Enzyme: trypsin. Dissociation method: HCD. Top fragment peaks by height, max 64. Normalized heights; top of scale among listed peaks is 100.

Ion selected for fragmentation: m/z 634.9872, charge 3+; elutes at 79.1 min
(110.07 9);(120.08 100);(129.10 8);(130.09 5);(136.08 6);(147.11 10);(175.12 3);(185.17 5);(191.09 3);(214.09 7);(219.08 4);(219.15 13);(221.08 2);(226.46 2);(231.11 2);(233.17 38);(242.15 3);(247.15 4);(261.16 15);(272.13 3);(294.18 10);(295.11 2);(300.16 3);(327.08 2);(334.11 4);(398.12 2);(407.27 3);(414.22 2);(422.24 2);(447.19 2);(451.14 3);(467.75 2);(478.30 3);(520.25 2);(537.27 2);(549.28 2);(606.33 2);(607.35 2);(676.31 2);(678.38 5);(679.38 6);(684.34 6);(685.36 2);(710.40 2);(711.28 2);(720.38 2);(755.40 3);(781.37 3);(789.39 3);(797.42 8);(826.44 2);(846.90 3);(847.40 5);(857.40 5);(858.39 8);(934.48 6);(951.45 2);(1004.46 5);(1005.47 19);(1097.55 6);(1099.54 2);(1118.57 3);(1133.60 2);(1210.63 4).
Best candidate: VFM(+15.99)ADIIYHLFDQFK [0.99]
Molecular formula: C92H131N19O23S | Mass error: +0.6 ppm | Explained intensity: 69% | Bonds covered: 11 of 14 | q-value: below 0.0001 | Precursor neutral mass: 1901.940 Da | Order not shown by the fragments: V1-F2, A4-I6
What each peak is: 147.11 -> y1, 294.18 -> y2, 422.24 -> y3, 537.27 -> y4, 684.34 -> y5, 797.42 -> y6, 934.48 -> y7, 467.75 -> y7^2, 1097.55 -> y8, 549.28 -> y8^2, 1210.63 -> y9, 755.40 -> y12^2, 247.15 -> b2, 129.10 -> y1-H2O, 130.09 -> y1-NH3, 219.15 -> a2, 191.09 -> internal M(+15.99)A-CO, 219.08 -> internal M(+15.99)A, 233.17 -> internal LF-CO, 261.16 -> internal LF, 295.11 -> internal FM(+15.99), 300.16 -> internal ADI, 334.11 -> internal M(+15.99)AD, 414.22 -> internal IYH, 447.19 -> internal M(+15.99)ADI, 110.07 -> immonium H, 120.08 -> immonium F, 136.08 -> immonium Y